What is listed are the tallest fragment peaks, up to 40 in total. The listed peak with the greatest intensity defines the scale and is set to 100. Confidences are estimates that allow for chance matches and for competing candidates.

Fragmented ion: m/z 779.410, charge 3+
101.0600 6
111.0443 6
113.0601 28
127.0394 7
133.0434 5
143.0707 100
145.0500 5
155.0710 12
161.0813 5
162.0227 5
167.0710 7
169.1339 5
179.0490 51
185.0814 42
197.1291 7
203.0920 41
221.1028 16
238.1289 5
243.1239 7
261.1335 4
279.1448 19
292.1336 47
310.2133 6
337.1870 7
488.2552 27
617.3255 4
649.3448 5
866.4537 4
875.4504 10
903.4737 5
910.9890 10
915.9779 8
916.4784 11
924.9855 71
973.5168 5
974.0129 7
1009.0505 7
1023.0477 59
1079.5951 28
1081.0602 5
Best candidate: [Gln->pyro-Glu]-QKQPEKNAGPTARTSATVPVLC[Carbamidomethyl] (fairly high, 90%)
Modified residues: cyclisation to pyroglutamate on the N-terminus and carbamidomethylation on C22; Molecular formula: C99H166N30O33S; Calculated monoisotopic mass: 2335.1954 Da; Bonds covered: 5 of 21; Source protein: C-X-C motif chemokine 16 (CXCL16, Q9H2A7)
Fragment assignments: imm. C(cam) = 133.04, internal VP-CO = 169.13, y1 = 179.05, internal VP = 197.13, y2 = 292.13, internal PVL = 310.21, y4 = 488.26, b17-H2O(2+) = 866.45, b17(2+) = 875.45, b18-H2O(2+) = 915.98, b18-NH3(2+) = 916.48, b18(2+) = 924.99, b19(2+) = 973.52, b19(2+) 13C = 974.01, b20(2+) = 1023.05, b21(2+) = 1079.60

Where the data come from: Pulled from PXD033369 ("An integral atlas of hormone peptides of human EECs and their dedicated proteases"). Derived from Homo sapiens. The sample: genotype: wild type. Was there a digestion step? No, the peptides were measured without protease treatment. Mass spectrometer: Orbitrap Exploris 480.